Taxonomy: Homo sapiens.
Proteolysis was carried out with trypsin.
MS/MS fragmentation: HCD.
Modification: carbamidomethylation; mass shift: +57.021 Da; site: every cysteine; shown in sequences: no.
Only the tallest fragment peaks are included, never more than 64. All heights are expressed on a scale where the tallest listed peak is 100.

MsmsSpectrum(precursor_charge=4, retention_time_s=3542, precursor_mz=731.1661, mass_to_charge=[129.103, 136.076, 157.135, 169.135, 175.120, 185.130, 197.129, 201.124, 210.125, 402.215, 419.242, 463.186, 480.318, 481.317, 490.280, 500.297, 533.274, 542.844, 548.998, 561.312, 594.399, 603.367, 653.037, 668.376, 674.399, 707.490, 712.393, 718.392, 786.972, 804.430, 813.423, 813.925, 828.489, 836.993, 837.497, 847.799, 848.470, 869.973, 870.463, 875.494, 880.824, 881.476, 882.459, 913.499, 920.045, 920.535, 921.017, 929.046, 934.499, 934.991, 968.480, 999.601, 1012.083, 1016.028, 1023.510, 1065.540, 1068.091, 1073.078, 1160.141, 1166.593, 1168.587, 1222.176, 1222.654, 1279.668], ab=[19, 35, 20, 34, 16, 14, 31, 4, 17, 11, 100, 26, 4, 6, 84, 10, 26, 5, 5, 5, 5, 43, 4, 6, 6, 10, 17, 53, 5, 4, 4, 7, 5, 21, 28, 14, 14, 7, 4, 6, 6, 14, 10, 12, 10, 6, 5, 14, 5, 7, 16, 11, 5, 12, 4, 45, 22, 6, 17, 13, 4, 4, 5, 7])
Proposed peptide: LAPVVGKILYELSMKLTPSYDLAPFR (99%)
Chemical formula: C138H221N31O36S
Monoisotopic mass: 2920.6136 Da
Cleavages seen: 17 of 25
Taxon: Homo sapiens
Observed mass: 2920.635 Da
Residues the ladder does not order: L1-A2, G6-L9, S13-K15, S19-Y20, P24-F25
Peaks accounted for:
ion	m/z
y1+ +R	175.120
y3+ +PF	419.242
y3++	210.125
y4+ +A	490.280
y5+ +L	603.367
y6+ +D	718.392
y8+ +SY	968.480
y9+ +P	1065.540
y9++	533.274
y10+ +T	1166.593
y11+ +L	1279.668
y14++ +SMK	813.423
y15++ +L	869.973
y16++ +E	934.499
y17++ +Y	1016.028
y22+++	847.799
y23+++ +V	880.824
b2+ +LA	185.130
b5+ +PVV	480.318
b17++	929.046
b21++	1160.141
y3-NH3+	402.215
y14-H2O++	804.430
b17-H2O++	920.045
b17-NH3++	920.535
b19-H2O++	1012.083
a2+	157.135
int. PV-CO	169.135
int. PV	197.129
int. LS	201.124
int. PSYD	463.186
int. PVVGK	481.317
int. PVVGKI	594.399
Y immonium	136.076
y14++ isotope	813.925